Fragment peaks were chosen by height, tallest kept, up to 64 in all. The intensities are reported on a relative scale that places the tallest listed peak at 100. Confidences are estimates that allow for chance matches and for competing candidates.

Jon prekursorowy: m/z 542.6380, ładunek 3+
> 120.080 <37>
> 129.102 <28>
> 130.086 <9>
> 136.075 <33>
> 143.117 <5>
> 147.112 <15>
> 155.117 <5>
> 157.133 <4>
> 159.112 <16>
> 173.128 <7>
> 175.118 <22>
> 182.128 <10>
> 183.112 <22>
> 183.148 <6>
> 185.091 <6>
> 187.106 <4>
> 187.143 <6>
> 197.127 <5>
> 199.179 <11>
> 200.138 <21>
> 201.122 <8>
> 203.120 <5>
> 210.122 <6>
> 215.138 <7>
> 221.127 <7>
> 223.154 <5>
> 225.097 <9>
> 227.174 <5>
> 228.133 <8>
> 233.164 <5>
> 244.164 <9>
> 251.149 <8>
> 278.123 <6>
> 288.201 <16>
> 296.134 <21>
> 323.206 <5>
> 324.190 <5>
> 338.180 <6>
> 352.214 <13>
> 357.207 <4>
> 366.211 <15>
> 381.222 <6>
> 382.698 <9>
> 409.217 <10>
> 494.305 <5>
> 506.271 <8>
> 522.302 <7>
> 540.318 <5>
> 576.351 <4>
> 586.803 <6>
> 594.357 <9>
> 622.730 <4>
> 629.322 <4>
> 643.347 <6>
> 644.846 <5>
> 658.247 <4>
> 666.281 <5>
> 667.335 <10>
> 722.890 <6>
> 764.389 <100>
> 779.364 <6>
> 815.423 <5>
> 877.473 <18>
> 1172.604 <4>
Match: QVLIASHLPSYELR
Certainty: almost certain, 99%
Alternative assignments: none
Molecular formula: C74H120N20O21
Calculated monoisotopic mass: 1624.8937 Da
Precursor mass error: -0.9 ppm
Explained intensity: 55%
Cleavages seen: 8 of 13
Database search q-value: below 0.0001
Order not shown by the fragments: Q1-V2, A5-H7, S10-E12
Annotated peaks:
136.08 → immonium Y
175.12 → y1
185.09 → internal PS
199.18 → internal LI-28
200.14 → a2
210.12 → b2-18
223.15 → internal HL-28
225.10 → internal SH
227.17 → internal LI
228.13 → b2
251.15 → internal HL
278.12 → internal ASH-18
288.20 → y2
296.13 → internal ASH
323.21 → b3-18
324.19 → b3-17
338.18 → internal SHL
366.21 → b7-18^2+
382.70 → y6^2+
409.22 → internal IASH
586.80 → y10^2+
594.36 → b6-18
643.35 → y11^2+
667.34 → y5
764.39 → y6
877.47 → y7
1172.60 → y10

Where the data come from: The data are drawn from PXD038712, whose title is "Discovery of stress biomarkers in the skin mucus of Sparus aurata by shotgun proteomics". In terms of species, the sample is from Sparus aurata. Recorded for this sample: material: skin mucus; treatment: hypoxia. Proteolytic enzyme: trypsin. The spectra were recorded on Q Exactive.